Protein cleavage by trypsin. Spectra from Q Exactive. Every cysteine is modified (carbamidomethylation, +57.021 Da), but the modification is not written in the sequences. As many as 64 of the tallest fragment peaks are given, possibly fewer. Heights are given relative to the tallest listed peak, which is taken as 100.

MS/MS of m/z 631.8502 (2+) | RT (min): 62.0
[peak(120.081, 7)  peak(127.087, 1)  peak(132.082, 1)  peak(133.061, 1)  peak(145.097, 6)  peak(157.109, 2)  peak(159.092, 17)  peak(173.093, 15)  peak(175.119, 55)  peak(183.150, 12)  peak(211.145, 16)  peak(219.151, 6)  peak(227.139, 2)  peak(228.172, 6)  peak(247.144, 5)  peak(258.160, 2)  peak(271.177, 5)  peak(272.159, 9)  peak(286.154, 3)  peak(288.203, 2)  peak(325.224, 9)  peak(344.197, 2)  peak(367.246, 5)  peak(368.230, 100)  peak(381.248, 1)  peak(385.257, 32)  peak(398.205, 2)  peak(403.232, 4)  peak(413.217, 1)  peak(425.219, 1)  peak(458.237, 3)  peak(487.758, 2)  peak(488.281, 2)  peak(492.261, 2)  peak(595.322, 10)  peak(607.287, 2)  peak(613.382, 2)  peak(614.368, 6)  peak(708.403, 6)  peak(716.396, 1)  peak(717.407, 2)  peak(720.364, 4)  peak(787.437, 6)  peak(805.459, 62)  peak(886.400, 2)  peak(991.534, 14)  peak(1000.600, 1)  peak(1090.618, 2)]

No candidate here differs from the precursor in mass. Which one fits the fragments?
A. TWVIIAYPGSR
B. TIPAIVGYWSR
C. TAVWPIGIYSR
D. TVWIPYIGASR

Best fit: C
Matches among the b and y ions: 3 for A, 1 for B, 11 for C and 1 for D.

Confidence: confident
Fragment annotation: 175.119 [y1+], 425.219 [y3+], 595.322 [y5+], 708.403 [y6+], 805.459 [y7+], 403.232 [y7++], 991.534 [y8+], 1090.618 [y9+], 173.093 [b2+], 272.159 [b3+], 458.237 [b4+], 157.109 [y1-H2O+], 787.437 [y7-H2O+], 487.758 [y8-NH3++], 145.097 [a2+], 183.150 [internal-PI-CO], 211.145 [internal-PI], 258.160 [internal-VW-CO], 286.154 [internal-VW], 381.248 [internal-PIGI], 159.092 [immonium W]